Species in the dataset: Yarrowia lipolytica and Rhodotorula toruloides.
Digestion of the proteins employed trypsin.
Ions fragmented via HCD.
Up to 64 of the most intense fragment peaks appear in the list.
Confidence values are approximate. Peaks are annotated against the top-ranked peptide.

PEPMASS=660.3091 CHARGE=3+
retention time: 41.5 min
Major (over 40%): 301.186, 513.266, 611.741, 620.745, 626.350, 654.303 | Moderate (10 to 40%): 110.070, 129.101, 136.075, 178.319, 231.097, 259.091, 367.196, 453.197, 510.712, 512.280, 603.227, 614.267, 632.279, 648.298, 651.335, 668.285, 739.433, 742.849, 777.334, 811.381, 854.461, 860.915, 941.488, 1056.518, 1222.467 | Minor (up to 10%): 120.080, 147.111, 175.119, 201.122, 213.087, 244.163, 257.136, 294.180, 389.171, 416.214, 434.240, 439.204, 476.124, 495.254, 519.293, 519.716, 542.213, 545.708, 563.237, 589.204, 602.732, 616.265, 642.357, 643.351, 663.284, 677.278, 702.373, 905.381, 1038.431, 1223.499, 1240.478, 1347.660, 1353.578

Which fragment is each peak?
147.111 y1
244.163 y2
301.186 y3
416.214 y4
513.266 y5
257.136 y5++
626.350 y6
739.433 y7
854.461 y8
941.488 y9
1056.518 y10
1347.660 y12
742.849 y13++
811.381 y14++
860.915 y15++
259.091 b2
632.279 b5
1038.431 b8
519.716 b8++
563.237 b9++
1240.478 b10
620.745 b10++
1353.578 b11
677.278 b11++
129.101 y1-H2O
614.267 b5-H2O
777.334 b6-H2O
389.171 b6-H2O++
905.381 b7-H2O
453.197 b7-H2O++
510.712 b8-H2O++
1222.467 b10-H2O
611.741 b10-H2O++
668.285 b11-H2O++
231.097 a2
654.303 prec-H2O+++
213.087 internal PN(deam)
110.070 Imm-H
136.075 Imm-Y

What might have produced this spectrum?
EEVHHYQDSDLLPN(deam)GPK
Probability correct: 99%
Also possible: none found

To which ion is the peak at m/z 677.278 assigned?
The peak at m/z 677.278 is assigned to b11++, which represents the first 11 residues (EEVHHYQDSDL), charge 2+.

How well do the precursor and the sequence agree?
The m/z calculates to 660.3096, so the error is -0.7 ppm.

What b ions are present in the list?
b2, b5, b8, b9, b10 and b11.